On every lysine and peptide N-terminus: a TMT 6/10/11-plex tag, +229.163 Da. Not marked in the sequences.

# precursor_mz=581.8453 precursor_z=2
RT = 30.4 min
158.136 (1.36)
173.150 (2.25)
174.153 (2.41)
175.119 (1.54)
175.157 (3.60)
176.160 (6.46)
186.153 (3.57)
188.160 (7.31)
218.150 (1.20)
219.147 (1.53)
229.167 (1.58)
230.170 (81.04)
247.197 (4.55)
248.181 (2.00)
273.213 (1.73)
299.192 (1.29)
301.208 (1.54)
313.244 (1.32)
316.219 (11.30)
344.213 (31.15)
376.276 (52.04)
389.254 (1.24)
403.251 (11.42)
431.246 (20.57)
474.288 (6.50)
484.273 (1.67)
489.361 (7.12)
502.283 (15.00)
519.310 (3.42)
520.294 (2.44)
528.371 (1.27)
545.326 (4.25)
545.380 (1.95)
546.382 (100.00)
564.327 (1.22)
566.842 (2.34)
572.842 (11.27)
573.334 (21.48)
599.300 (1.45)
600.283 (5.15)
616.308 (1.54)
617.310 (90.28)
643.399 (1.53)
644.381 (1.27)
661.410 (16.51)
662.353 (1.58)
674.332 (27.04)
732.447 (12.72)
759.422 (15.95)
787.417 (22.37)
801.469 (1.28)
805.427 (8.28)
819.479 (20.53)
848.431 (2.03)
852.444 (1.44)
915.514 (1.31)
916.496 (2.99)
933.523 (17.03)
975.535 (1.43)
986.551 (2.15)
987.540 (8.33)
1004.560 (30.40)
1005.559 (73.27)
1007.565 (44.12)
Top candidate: NSADGIK (confidence 0.99)
Mods: only the fixed ones; Molecular formula: C44[13C]8H89N11[15N]2O16; Theoretical neutral mass: 1161.6759 Da; Precursor mass error: +0.1 ppm; Intensity explained: 70%; Bond coverage: 6 of 6; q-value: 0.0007
Annotation:
376.28	y1
489.36	y2
546.38	y3
661.41	y4
732.45	y5
819.48	y6
344.21	b1
431.25	b2
502.28	b3
617.31	b4
674.33	b5
787.42	b6
528.37	y3-H2O
643.40	y4-H2O
644.38	y4-NH3
801.47	y6-H2O
484.27	b3-H2O
599.30	b4-H2O
600.28	b4-NH3
316.22	a1
403.25	a2
474.29	a3
759.42	a6
572.84	prec-H2O^2
573.33	prec-NH3^2
230.17	intact tag

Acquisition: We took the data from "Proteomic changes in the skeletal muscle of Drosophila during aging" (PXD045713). Species sampled: Drosophila melanogaster. The sample: run type: fraction series; strain: w1118; material: thorax (skeletal muscle), male; mixed conditions: age 1 week and 8 weeks; fraction: 11. Peptides were produced with trypsin as the protease. How were the spectra acquired? On Orbitrap Fusion, using HCD.